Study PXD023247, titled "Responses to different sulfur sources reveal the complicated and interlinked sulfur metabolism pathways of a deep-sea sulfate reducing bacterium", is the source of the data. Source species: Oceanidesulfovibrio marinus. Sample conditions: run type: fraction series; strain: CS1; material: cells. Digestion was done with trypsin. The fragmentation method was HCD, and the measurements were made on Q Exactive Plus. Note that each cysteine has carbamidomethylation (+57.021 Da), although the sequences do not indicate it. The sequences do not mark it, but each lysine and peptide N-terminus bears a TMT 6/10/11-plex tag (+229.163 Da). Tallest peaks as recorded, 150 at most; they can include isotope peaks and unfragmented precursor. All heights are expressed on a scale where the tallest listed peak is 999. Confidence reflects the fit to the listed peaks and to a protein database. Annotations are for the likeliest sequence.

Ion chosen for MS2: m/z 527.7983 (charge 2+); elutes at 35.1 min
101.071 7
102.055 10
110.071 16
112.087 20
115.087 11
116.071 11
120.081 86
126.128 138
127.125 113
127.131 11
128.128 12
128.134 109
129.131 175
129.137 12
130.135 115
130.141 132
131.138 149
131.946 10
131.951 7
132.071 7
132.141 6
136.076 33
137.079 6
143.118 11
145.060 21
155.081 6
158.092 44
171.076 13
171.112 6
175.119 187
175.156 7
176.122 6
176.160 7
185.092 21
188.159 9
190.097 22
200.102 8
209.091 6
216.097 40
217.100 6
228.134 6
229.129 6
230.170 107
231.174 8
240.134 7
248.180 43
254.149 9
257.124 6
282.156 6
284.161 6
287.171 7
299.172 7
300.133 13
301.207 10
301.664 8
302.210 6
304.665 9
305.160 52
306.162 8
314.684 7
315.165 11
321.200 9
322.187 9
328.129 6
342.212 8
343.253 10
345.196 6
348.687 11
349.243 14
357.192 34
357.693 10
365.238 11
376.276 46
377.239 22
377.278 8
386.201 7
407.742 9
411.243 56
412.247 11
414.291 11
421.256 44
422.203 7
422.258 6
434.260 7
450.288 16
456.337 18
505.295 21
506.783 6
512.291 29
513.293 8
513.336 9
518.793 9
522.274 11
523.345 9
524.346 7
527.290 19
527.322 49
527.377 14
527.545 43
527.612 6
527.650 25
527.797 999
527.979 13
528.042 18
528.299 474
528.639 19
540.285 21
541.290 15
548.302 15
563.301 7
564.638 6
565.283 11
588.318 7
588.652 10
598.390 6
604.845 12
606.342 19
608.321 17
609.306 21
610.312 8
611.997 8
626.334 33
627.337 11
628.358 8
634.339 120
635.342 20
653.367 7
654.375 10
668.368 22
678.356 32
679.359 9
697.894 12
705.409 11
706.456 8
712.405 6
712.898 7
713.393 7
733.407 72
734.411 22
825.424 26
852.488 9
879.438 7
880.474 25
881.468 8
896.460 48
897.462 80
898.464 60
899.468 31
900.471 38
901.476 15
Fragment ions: y1 +R 175.119, y2 +F 322.187, y3 +V 421.256, y6 +GAE 678.356, b1 +F 377.239, b2 +G 434.260, b3 +A 505.295, b4 +E 634.339, b5 +V 733.407, b6 +F 880.474, y1-NH3 158.092, y2-NH3 305.160, a1 349.243, a4 606.342, a5 705.409, precursor-H2O^2 518.793, precursor^2 527.797, imm(E) 102.055, imm(R-NH3) 112.087, imm(F) 120.081, whole tag 230.170, tag reporter 126.128, tag reporter 127.125, tag reporter 127.131, tag reporter 128.128, tag reporter 128.134, tag reporter 129.131, tag reporter 129.137, tag reporter 130.135, tag reporter 130.141, tag reporter 131.138, y1 13C 176.122, whole tag 13C 231.174, y2-NH3 13C 306.162, y3 13C 422.258, precursor^2 13C 528.299, b4 13C 635.342, y6 13C 679.359, b5 13C 734.411
Likeliest peptide: FGAEVFR
Estimated probability: 0.95
Close rivals: nothing close
Chemical formula: C47[13C]4H76N11[15N]O12
Precursor mass error: +1.0 ppm
Explained intensity: 67%
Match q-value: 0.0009
Protein match: NADH-quinone oxidoreductase subunit B (nuoB, A0A6P1ZN19)
Protein positions: 63-69
Organism: Oceanidesulfovibrio marinus
Residues the ladder does not order: none